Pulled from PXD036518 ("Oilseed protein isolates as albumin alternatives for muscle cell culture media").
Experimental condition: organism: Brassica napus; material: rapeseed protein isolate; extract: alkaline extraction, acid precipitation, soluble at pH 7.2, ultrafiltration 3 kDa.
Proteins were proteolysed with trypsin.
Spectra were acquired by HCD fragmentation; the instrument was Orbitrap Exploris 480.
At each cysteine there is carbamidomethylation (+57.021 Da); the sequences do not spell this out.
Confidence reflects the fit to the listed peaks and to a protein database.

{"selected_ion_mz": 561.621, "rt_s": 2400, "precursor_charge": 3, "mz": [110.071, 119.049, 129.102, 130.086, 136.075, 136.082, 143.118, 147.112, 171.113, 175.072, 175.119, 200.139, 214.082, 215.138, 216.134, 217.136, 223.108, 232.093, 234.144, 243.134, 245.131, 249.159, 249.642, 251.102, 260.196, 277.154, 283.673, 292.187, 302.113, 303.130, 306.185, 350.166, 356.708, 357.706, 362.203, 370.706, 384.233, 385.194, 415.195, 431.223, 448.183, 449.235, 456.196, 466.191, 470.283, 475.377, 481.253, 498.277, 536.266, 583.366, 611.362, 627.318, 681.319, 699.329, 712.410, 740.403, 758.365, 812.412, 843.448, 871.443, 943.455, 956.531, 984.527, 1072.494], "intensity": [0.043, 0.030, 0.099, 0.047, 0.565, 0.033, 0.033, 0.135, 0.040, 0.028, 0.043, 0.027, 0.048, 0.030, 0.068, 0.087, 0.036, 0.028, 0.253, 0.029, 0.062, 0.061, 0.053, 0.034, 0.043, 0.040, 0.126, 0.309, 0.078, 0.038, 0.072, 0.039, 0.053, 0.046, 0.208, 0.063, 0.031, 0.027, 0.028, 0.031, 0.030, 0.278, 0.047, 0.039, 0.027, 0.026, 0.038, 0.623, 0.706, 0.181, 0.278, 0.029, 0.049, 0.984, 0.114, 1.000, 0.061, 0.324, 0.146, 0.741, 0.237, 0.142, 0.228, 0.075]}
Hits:
1) LRNNIEMLYSSGASK - 0.99
Mods: none; Elemental formula: C71H119N21O24S; Intensity explained: 88%; Bond coverage: 11 of 14; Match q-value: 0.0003; Order taken from the database: L1-N3, G12-A13
Interpreted peaks:
mz,ion
147.112,y1 +K
234.144,y2 +S
362.203,y4 +GA
449.235,y5 +S
536.266,y6 +S
699.329,y7 +Y
350.166,y7++
812.412,y8 +L
943.455,y9 +M
1072.494,y10 +E
384.233,b3 +LRN
498.277,b4 +N
249.642,b4++
611.362,b5 +I
306.185,b5++
740.403,b6 +E
370.706,b6++
871.443,b7 +M
984.527,b8 +L
129.102,y1-H2O
130.086,y1-NH3
216.134,y2-H2O
431.223,y5-H2O
681.319,y7-H2O
481.253,b4-NH3
470.283,a4
583.366,a5
712.410,a6
843.448,a7
956.531,a8
175.072,int SS
214.082,int SSG-H2O
215.138,int IE-CO
217.136,int ML-CO
223.108,int YS-CO
232.093,int SSG
243.134,int IE
245.131,int ML
249.159,int LY-CO
251.102,int YS
277.154,int LY
303.130,int SSGA
385.194,int RNN
136.075,imm(Y)